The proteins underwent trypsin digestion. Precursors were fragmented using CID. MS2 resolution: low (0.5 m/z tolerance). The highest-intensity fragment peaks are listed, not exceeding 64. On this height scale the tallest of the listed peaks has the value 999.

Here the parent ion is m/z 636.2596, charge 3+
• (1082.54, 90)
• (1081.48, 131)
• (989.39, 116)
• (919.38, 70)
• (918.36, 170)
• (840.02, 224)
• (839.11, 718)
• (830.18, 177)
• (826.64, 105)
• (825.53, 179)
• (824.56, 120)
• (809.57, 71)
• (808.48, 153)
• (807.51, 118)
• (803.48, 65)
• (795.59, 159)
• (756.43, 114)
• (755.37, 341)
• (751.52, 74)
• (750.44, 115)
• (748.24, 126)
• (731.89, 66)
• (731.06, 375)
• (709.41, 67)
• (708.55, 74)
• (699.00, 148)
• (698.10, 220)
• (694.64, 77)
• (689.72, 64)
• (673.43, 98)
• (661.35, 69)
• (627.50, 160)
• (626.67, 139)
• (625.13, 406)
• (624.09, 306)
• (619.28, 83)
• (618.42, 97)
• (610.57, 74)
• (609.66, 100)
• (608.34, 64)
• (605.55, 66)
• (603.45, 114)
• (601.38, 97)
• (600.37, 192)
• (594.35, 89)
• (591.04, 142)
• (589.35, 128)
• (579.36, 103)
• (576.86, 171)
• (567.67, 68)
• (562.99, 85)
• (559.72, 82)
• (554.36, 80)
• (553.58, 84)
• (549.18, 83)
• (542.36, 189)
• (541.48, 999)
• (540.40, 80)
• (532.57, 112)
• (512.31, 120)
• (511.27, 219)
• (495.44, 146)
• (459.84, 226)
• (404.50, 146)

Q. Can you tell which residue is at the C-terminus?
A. The residue is lysine (K).

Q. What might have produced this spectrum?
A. DDSEDVKEAYDEFC(cam)GK
Estimated confidence: 99%
Other possibilities: none

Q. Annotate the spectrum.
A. {"459.84": "b8++ or y7++", "495.44": "y8++ or b9++", "511.27": "y4", "559.72": "y9++ or y14+++", "576.86": "b10++", "624.09": "y10++", "661.35": "b6", "673.43": "y11++", "731.06": "y12++", "755.37": "y6", "756.43": "y6 M+1", "795.59": "y13++", "839.11": "y14++", "918.36": "y7 or b8", "989.39": "y8 or b9"}

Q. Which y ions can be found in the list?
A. y4, y6, y10, y11, y12, y13 and y14.

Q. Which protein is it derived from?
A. Cofilin (CGI_10027462, K1PYB0), residues 58 to 73 (other genes whose proteins hold it: 5).

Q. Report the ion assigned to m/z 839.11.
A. Ion: y14++. m/z: 839.11. Corresponds to the last 14 residues (SEDVKEAYDEFCGK), charge 2+.